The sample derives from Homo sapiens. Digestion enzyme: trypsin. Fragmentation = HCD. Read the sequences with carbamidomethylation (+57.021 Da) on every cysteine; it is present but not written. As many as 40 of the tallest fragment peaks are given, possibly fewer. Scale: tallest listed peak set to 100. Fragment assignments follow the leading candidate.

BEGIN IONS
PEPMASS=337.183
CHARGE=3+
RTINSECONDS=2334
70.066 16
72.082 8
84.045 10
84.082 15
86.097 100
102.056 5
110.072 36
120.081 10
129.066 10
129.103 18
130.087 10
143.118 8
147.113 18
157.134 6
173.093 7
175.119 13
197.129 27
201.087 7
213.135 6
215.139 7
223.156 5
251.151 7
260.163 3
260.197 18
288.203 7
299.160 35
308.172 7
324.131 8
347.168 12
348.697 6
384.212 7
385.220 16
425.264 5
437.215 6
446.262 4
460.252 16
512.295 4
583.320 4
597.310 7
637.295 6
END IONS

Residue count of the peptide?
Residues: 9.

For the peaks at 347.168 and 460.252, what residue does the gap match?
Spacing 113.084 -> leucine or isoleucine (L/I), residue mass 113.084.

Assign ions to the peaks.
175.119 → y1
347.168 → y3
460.252 → y4
597.310 → y5
299.160 → y5 2+
348.697 → y6 2+
384.212 → y7 2+
102.056 → a1
215.139 → a2
223.156 → internal HI-CO
251.151 → internal HI
308.172 → internal AVH
72.082 → V immonium
84.045 → E-H2O immonium
86.097 → L/I immonium
110.072 → H immonium

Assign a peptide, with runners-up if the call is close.
- EIAVHIGDR | 90%

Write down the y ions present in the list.
y1, y3, y4, y5, y6 and y7.

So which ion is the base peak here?
You are looking at L/I immonium at m/z 86.097, which corresponds to the immonium ion of leucine or isoleucine.

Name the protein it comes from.
Cytoskeleton-associated protein 5 (CKAP5, Q14008), residues 1370 to 1378.

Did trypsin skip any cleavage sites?
No, none.